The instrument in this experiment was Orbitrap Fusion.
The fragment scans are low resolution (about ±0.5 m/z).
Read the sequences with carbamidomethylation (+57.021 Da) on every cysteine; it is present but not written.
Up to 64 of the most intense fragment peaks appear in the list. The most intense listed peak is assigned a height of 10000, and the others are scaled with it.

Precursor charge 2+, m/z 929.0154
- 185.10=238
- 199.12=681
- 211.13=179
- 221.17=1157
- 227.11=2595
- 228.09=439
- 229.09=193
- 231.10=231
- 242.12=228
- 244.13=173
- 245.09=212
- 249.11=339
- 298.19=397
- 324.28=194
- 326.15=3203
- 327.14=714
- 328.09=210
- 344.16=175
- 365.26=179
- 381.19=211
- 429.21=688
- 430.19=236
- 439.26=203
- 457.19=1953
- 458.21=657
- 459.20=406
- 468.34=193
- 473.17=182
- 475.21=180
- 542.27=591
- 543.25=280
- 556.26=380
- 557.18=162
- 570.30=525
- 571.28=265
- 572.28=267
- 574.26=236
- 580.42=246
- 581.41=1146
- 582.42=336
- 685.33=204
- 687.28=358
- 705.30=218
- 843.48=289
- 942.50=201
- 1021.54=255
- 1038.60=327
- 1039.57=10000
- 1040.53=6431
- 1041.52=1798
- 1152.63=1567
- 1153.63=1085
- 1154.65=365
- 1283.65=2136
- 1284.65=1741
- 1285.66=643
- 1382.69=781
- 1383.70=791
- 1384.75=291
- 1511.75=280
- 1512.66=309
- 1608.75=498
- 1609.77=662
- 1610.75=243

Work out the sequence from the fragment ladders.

The precursor appears at m/z 929.0154 with charge 2+; its neutral mass is 1856.016 Da.

The y series is read from the C-terminus and starts from water plus a proton (19.018):
y? 185.10: +166.08 = a stretch that the mass alone does not identify
y? 242.12: +57.02 = G
y? 468.34: +226.22 = a gap that could be E + P, or L/I + L/I
y? 581.41: +113.07 = L/I
y? 843.48: +262.07 = a gap that could be D + F, or D + M(+15.99), or M + M, or V + Y
y? 942.50: +99.02 = V
y? 1039.57: +97.07 = P
y? 1152.63: +113.06 = L/I
y? 1283.65: +131.02 = M
y? 1382.69: +99.04 = V
y? 1511.75: +129.06 = E
y? 1608.75: +97.00 = P
How far from the last y ion to MH+? 248.27 = a gap that could be F + T, or M(+15.99) + T

b series, N-terminal residue first, counted from a proton (1.007):
b2 249.11: +248.10 = a gap that could be F + T, or M(+15.99) + T
b4 475.21: +226.10 = a gap that could be E + P, or L/I + L/I
b5 574.26: +99.05 = V
b6 705.30: +131.04 = M

From these steps alone: <gap 248.10>PEVMLPV<gap 262.07>L<gap 226.22>G<gap 166.08>. L = Leu or Ile.

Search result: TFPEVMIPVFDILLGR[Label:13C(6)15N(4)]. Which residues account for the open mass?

248.10 = TF (calculated 248.116)
262.07 = FD (calculated 262.095)
226.22 = LL (calculated 226.168)
166.08 = R[Label:13C(6)15N(4)] (calculated 166.109)
Peptide mass: 1856.015 Da (calculated).

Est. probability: 99%
What each peak is: 185.10 = y1, 242.12 = y2, 468.34 = y4, 581.41 = y5, 843.48 = y7, 942.50 = y8, 1039.57 = y9, 1152.63 = y10, 1283.65 = y11, 1382.69 = y12, 1511.75 = y13, 1608.75 = y14, 249.11 = b2, 475.21 = b4, 574.26 = b5, 705.30 = b6, 1021.54 = y9-H2O, 231.10 = b2-H2O, 457.19 = b4-H2O, 556.26 = b5-H2O, 687.28 = b6-H2O, 221.17 = a2, 458.21 = b4-H2O isotope, 582.42 = y5 isotope, 1040.53 = y9 isotope, 1153.63 = y10 isotope, 1284.65 = y11 isotope, 1383.70 = y12 isotope, 1512.66 = y13 isotope